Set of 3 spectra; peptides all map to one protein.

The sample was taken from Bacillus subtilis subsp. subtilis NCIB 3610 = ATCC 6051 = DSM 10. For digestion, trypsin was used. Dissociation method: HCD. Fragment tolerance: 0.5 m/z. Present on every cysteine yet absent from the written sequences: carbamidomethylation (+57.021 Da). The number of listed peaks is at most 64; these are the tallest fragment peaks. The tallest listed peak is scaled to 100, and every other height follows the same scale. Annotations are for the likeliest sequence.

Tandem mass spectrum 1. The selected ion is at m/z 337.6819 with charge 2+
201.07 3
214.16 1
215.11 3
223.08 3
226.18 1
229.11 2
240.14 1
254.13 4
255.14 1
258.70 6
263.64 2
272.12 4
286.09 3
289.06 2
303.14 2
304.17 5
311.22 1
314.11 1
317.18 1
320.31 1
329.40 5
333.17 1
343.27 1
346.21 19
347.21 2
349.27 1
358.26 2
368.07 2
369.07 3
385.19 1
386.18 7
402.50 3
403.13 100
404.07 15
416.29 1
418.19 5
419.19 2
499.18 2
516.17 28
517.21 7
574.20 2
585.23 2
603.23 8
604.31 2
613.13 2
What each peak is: y2-NH3 215.11 | b3-H2O 254.13 | y6²⁺ 258.70 | y3 289.06 | y4 346.21 | b5 386.18 | y5 403.13 | y5 isotope 404.07 | y6 516.17 | y6 isotope 517.21 | y7 603.23 | y7 isotope 604.31
Proposed peptide: ASLGGGGR 0.99

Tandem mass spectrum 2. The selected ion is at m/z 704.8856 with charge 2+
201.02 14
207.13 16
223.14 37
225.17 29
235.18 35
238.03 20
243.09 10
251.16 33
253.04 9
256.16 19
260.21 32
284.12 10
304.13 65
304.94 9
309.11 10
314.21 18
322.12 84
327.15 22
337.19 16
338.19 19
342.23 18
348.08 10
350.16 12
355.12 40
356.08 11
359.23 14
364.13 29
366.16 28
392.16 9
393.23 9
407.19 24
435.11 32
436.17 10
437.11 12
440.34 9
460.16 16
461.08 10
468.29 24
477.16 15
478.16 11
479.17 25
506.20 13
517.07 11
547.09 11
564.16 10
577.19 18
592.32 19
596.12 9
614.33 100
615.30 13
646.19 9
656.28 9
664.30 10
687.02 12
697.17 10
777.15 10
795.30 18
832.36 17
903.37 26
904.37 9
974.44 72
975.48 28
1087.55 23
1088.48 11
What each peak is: y2-NH3 243.09 | y2 260.21 | b3-H2O 304.13 | b3 322.12 | y3-NH3 342.23 | y3 359.23 | a4 407.19 | b4 435.11 | b4 isotope 436.17 | y4 460.16 | b5 506.20 | b6 577.19 | y6 614.33 | y6 isotope 615.30 | b7-H2O 646.19 | y13²⁺ 656.28 | b7 664.30 | b8 795.30 | y8 832.36 | y9 903.37 | y9 isotope 904.37 | y10 974.44 | y10 isotope 975.48 | y11 1087.55 | y11 isotope 1088.48
Proposed peptide: PSHIAASMPGTVIK 0.99

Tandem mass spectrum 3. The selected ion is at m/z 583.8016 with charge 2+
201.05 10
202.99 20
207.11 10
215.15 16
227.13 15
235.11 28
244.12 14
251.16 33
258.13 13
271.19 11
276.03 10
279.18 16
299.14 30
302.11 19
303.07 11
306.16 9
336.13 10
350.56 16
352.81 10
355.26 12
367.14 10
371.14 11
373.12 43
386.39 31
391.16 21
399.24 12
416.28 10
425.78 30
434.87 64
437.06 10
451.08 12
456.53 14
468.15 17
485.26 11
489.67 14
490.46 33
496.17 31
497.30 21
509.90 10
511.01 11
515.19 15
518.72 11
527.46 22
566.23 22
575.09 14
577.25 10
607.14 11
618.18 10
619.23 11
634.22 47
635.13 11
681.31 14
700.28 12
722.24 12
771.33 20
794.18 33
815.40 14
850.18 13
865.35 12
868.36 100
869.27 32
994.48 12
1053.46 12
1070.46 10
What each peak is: y2-H2O 258.13 | a3 271.19 | y2 276.03 | b3 299.14 | y3 373.12 | y7²⁺ 386.39 | y8-H2O²⁺ 425.78 | y8²⁺ 434.87 | b5-H2O 515.19 | y5 577.25 | y6 634.22 | y6 isotope 635.13 | y7 771.33 | b8 794.18 | y8 868.36 | y8 isotope 869.27 | y10 1053.46
Proposed peptide: IGQPHGGFPEK 0.99

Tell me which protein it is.
Pyruvate carboxylase (pyc, Q9KWU4).

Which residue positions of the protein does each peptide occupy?
ASLGGGGR (164-171), IGQPHGGFPEK (920-930), PSHIAASMPGTVIK (1077-1090).

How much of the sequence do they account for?
A total of 33 of 1148 residues (3%).